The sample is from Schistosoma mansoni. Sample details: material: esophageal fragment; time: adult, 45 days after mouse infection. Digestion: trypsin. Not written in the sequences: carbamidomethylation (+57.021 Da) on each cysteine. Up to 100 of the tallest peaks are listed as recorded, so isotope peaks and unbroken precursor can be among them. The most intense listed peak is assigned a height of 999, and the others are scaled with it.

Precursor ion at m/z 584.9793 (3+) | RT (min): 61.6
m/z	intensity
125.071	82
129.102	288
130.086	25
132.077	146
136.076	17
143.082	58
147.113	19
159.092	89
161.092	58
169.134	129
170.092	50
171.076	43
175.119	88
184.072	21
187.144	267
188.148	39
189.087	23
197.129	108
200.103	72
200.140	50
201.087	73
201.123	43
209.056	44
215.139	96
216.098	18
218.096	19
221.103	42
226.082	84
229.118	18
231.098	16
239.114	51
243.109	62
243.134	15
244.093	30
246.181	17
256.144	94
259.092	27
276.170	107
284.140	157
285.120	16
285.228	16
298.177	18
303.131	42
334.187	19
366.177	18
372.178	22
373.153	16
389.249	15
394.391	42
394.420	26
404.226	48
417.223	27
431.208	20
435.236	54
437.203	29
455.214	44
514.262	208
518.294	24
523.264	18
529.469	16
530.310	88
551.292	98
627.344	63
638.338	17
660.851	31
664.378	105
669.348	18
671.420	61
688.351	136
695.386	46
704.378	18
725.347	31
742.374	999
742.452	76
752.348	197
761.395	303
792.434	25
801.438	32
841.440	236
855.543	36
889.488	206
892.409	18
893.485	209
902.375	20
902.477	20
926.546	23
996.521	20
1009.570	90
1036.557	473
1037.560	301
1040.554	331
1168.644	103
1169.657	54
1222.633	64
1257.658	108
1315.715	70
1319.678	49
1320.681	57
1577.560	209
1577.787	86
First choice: RIEDLDVPVHTLFQA (strong, 90%)
Chemical formula: C79H125N21O24 | Cleavages seen: 5 of 14 | Protein: Adenine phosphoribosyltransferase (G4VQJ3)
Interpreted peaks: y2-18 at 200.10, y2-17 at 201.09, int. PVH at 334.19, int. PVHT at 435.24, b4 at 514.26, b5 at 627.34, b11^2 at 638.34, int. PVHTLF at 695.39, b6-17 at 725.35, b6 at 742.37, b7 at 841.44, y11-17 at 1222.63, b11-18 at 1257.66